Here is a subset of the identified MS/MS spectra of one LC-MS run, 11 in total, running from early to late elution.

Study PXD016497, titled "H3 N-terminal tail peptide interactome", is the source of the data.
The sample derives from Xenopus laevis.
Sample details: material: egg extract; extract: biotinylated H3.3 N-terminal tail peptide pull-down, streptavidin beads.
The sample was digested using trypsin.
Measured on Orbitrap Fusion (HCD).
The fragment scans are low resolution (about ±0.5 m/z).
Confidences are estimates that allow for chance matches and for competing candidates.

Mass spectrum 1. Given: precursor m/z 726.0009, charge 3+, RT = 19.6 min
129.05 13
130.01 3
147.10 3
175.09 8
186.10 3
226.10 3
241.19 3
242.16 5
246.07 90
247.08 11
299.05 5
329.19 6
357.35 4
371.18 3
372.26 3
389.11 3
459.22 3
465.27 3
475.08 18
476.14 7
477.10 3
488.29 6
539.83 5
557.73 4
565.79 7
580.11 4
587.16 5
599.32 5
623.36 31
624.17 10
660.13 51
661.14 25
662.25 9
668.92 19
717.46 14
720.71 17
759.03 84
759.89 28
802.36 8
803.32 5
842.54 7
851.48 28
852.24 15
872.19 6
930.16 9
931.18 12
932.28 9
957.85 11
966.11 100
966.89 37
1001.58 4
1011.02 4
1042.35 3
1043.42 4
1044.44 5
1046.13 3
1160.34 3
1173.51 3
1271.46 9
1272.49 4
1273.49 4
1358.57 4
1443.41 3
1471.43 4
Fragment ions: y1 +R 175.09, y2 +A 246.07, y4 +ND 475.08, y7 +IVD 802.36, y8 +E 931.18, y10 +ND 1160.34, y13++ +TRV 759.03, y17+++ 668.92, b3 +GDR 329.19, b6 +SED 660.13, b10++ 565.79, b11++ +D 623.36, b15++ 851.48, b17++ +ND 966.11, b18++ +A 1001.58, y4 iso1 476.14, b6 iso1 661.14, y8 iso1 932.28
Peptide: GDRSEDTRVNDEIVDNDAR
Confidence: 99%

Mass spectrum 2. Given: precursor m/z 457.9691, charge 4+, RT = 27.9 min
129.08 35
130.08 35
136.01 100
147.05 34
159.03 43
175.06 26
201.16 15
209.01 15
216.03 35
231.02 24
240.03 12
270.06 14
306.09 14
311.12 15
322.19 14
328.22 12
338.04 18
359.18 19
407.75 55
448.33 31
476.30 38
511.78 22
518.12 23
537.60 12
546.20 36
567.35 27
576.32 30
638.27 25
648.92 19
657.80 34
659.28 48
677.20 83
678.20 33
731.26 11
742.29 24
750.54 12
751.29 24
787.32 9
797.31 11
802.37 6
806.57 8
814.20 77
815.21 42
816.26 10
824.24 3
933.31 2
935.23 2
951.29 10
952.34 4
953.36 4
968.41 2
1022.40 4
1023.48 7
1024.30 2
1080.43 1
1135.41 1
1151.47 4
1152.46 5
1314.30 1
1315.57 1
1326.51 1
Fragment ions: y1 +R 175.06, y2 +M 306.09, y6 677.20, y7 +H 814.20, y7++ 407.75, y8 +H 951.29, y8++ 476.30, y9 +A 1022.40, y9++ 511.78, y10 +E 1151.47, y10++ 576.32, y11++ +Y 657.80, y12++ +W 751.29, b2 +LS 201.16, b9 1152.46, y7-NH3 797.31, y8-H2O 933.31, b3-H2O or y5++ 311.12, b11++ or y11-H2O++ 648.92, y12-NH3++ or y12-H2O++ 742.29, immonium Y 136.01, immonium W 159.03, y7 iso1 815.21, y8 iso1 952.34
Peptide: LSQWYEAHHGSLNMR
Confidence: 90%
Other possibilities: LSQWYEAHHAGLNM(+15.99)R - 5%

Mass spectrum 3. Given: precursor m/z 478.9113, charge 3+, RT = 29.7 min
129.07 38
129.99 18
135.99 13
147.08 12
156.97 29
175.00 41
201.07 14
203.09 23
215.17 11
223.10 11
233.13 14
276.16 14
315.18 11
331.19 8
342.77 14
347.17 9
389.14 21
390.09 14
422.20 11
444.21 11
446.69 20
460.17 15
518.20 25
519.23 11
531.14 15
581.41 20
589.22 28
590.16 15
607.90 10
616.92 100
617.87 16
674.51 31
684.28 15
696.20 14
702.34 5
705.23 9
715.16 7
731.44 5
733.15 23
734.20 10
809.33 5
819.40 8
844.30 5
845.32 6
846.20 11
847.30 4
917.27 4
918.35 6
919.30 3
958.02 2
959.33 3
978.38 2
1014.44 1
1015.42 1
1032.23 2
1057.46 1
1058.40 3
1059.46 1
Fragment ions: y1 +R 175.00, y2 +T 276.16, y3 +L 389.14, y4 +E 518.20, y5 +A 589.22, y6 +L 702.34, y8 +SE 918.35, y8++ 460.17, y10++ +SR 581.41, y11++ +A 616.92, y12++ +D 674.51, b2 +SD 203.09, b7 733.15, b8 +L 846.20, b9 +A 917.27, y1-H2O 156.97, y6-H2O 684.28, y6-H2O++ 342.77, y11-H2O++ 607.90, b7-H2O 715.16, y4 iso1 519.23, b7 iso1 734.20, b8 iso1 847.30, y8 iso1 919.30
Peptide: SDASRSELAELTR
Confidence: 99%

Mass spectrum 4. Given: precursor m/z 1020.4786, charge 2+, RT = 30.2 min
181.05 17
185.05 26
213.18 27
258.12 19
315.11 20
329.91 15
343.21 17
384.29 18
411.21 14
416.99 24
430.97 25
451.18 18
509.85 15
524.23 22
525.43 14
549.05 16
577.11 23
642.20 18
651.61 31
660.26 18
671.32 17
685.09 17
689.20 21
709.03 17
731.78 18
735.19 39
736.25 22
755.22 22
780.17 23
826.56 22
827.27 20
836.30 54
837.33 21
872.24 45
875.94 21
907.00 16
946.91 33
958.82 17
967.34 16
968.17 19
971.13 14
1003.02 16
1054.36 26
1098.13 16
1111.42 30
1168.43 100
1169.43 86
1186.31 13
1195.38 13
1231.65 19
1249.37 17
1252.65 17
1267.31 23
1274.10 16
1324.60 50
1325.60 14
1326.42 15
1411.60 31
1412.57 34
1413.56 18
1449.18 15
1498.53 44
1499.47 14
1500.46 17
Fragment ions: y6 577.11, y8 +GT 735.19, y9 +T 836.30, y10 +M 967.34, y11 +S 1054.36, y12 +G 1111.42, y13 +G 1168.43, y14 +V 1267.31, y15 +G 1324.60, y16 +S 1411.60, y17 +S 1498.53, b2 +LV 213.18, b10 872.24, y2-NH3 258.12, y7-H2O 660.26, b6-H2O 524.23, b9-H2O 755.22, a2 185.05, y8 iso1 736.25, y9 iso1 837.33, y13 iso1 1169.43, y15 iso1 1325.60, y16 iso1 1412.57, y17 iso1 1499.47
Peptide: LVSGGQSSGVGGSMTGTGGGMQK
Confidence: 99%

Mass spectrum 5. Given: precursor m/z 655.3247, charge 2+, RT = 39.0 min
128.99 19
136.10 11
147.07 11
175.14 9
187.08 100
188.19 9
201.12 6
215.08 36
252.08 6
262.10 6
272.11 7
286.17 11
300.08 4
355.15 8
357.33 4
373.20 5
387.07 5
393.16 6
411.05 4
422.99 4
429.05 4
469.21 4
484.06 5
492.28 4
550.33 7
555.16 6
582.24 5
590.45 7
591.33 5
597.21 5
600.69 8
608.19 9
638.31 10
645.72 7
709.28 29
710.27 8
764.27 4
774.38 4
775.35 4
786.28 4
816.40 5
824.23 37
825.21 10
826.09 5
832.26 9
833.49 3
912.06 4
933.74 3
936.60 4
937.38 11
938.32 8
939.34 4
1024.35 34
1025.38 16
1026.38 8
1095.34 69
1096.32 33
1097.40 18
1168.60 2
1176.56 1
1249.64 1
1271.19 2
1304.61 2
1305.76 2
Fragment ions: y1 +R 175.14, y2 +S 262.10, y3 +M 393.16, y5 +SQ 608.19, y6 +T 709.28, y7 +D 824.23, y8 +L 937.38, y9 +S 1024.35, y10 +A 1095.34, b2 +TI 215.08, b3 +A 286.17, b4 +S 373.20, a2 187.08, y6 iso1 710.27, y7 iso1 825.21, y8 iso1 938.32, y9 iso1 1025.38, y10 iso1 1096.32
Peptide: TIASLDTSQMSR
Confidence: 99%

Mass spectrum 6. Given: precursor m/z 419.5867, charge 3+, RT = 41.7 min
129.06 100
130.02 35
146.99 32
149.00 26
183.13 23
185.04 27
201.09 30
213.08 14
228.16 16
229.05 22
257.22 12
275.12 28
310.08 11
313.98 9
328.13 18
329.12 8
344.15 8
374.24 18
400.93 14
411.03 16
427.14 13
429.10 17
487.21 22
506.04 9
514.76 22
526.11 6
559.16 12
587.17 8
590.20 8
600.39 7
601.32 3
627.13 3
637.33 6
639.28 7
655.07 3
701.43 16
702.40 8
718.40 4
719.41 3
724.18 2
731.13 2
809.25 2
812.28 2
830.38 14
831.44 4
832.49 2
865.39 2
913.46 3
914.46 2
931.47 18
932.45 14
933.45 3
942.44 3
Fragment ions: y1 +K 146.99, y2 +K 275.12, y3 +V 374.24, y4 +L 487.21, y5 +I 600.39, y6 +T 701.43, y7 +E 830.38, y8 +T 931.47, y9++ +P 514.76, b2 +ID 229.05, b4 +PT 427.14, y1-H2O 129.06, y8-H2O 913.46, b6-H2O 639.28, b8-H2O 865.39, a2 201.09, y5 iso1 601.32, y6 iso1 702.40, y7 iso1 831.44
Peptide: IDPTETILVKK
Confidence: 99%

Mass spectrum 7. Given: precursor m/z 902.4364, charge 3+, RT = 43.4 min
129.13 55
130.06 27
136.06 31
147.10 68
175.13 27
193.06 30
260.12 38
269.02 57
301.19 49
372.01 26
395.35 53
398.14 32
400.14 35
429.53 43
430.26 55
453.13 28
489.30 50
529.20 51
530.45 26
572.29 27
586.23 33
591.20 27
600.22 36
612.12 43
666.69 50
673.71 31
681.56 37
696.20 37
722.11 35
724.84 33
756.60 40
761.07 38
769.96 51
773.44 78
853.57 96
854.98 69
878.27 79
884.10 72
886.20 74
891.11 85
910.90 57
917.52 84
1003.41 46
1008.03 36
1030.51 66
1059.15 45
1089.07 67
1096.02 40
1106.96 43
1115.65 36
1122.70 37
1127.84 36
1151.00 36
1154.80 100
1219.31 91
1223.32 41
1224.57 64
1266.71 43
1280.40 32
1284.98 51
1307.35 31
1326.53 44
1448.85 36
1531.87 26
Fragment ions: y1 +K 147.10, y2 +I 260.12, y20++ 1089.07, y21++ +M 1154.80, y22++ +E 1219.31, y23++ +M 1284.98, b2 +HM 269.02, b3 +E 398.14, b4 +M 529.20, b7 +YAD 878.27, b16++ 917.52, b18++ +PE 1030.51, b19++ +G 1059.15, b23++ 1280.40, y1-H2O 129.13, y3-NH3 372.01, y5-NH3 572.29, b16+++ or b10++ 612.12, immonium Y 136.06
Peptide: HMEMYADKESRGGVLEPEGTVEIK
Confidence: 90%

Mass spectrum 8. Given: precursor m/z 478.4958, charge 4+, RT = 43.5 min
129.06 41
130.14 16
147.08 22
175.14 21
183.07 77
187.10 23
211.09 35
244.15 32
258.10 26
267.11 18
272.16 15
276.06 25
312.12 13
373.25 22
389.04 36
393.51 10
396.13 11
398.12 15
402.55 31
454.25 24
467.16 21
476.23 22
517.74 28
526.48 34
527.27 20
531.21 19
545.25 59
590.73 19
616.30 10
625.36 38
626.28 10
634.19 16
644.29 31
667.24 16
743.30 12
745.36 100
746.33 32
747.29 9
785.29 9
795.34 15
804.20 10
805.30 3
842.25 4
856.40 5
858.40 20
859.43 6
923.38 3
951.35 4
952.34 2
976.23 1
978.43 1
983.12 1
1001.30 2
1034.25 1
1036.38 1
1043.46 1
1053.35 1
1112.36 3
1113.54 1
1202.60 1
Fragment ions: y1 +K 147.08, y2 +E 276.06, y3 +I 389.04, y5 +GV 545.25, y6 +V 644.29, y8 +QS 859.43, b2 +HE 267.11, b3 +E 396.13, b4 +A 467.16, b6 +IS 667.24, b7 +H 804.20, b7++ 402.55, b8 +F 951.35, b8++ 476.23, b9++ +T 526.48, b10++ +Q 590.73, b11++ +S 634.19, y1-H2O 129.06, y2-H2O 258.10, b9-H2O++ 517.74, b11-H2O++ 625.36, a8 923.38, b7 iso1 805.30, b8 iso1 952.34
Peptide: HEEAISHFTQSVGVIEK
Confidence: 99%

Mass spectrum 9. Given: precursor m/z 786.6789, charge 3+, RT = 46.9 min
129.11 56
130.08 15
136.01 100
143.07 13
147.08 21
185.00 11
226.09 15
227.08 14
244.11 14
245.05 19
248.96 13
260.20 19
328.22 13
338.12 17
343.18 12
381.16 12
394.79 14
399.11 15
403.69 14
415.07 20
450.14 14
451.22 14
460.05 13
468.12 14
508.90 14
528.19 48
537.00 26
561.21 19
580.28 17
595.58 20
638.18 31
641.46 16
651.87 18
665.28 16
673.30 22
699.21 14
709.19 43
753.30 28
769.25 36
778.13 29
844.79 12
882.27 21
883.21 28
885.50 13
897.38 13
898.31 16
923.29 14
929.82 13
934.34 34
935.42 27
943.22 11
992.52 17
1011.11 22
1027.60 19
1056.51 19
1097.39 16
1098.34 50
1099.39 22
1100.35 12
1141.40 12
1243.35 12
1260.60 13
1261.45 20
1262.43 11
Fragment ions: y4 450.14, y5 +S 537.00, y6 +T 638.18, y7 +D 753.30, y8 +E 882.27, y10 +SE 1098.34, y11 +Y 1261.45, b3 +TVH 338.12, b4 +L 451.22, b5 +E 580.28, b6 +E 709.19, b7++ +P 403.69, b8 +Q 934.34, b9 +Y 1097.39, b10 +Y 1260.60, y2-H2O 244.11, y2-NH3 245.05, b11-H2O++ 665.28, y17++ or y9 1011.11, immonium Y 136.01, y10 iso1 1099.39, y11 iso1 1262.43
Peptide: TVHLEEPQYYSEEDTSGMSR
Confidence: 99%

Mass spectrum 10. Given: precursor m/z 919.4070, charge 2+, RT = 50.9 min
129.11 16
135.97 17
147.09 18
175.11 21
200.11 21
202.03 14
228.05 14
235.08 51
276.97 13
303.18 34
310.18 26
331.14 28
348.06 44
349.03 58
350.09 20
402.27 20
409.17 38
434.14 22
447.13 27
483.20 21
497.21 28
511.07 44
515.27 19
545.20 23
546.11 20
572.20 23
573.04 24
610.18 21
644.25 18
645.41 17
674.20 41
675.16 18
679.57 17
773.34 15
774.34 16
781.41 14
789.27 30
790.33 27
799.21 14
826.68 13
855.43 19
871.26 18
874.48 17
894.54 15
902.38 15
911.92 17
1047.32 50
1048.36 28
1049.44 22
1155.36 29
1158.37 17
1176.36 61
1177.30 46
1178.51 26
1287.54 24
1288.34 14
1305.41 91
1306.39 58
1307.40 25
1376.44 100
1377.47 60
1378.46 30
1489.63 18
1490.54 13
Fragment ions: y1 +R 175.11, y2 +Q 303.18, y4 +EL 545.20, y5 +E 674.20, y6 +D 789.27, y8 +EE 1047.32, y9 +E 1176.36, y10 +E 1305.41, y11 +A 1376.44, y12 +L 1489.63, b2 +FS 235.08, b3 +N 349.03, y9-H2O 1158.37, b3-H2O 331.14, a4 434.14, y8-H2O++ or b5-H2O 515.27, b6-H2O or y10-H2O++ 644.25, b3 iso1 350.09, y5 iso1 675.16, y8 iso1 1048.36, y9 iso1 1177.30, y10 iso1 1306.39, y11 iso1 1377.47, y12 iso1 1490.54
Peptide: FSNLAEEEEDEELQR
Confidence: 99%

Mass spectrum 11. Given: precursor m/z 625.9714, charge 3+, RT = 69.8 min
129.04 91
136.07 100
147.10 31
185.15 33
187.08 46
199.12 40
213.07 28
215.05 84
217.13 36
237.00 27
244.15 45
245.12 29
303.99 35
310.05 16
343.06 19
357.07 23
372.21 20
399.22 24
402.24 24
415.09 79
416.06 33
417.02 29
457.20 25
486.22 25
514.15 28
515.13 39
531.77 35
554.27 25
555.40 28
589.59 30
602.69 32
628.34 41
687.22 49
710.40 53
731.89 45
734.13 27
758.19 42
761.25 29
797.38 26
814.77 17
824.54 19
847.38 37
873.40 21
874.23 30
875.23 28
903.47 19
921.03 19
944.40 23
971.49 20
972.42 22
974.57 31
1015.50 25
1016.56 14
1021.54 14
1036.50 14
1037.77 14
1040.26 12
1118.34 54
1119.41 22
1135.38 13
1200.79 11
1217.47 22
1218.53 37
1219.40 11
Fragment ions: y1 +K 147.10, y2 +P 244.15, y3 +L 357.07, y4 +E 486.22, y6 +SH 710.40, y7 +Y 873.40, y8 +A 944.40, y9 +A 1015.50, y10 +C 1118.34, y11 +V 1217.47, b4 415.09, b7 +MIV 758.19, y1-H2O 129.04, a2 215.05, immonium Y 136.07, y9 iso1 1016.56, y10 iso1 1119.41
Peptide: IEGDMIVCAAYSHELPK
Confidence: 99%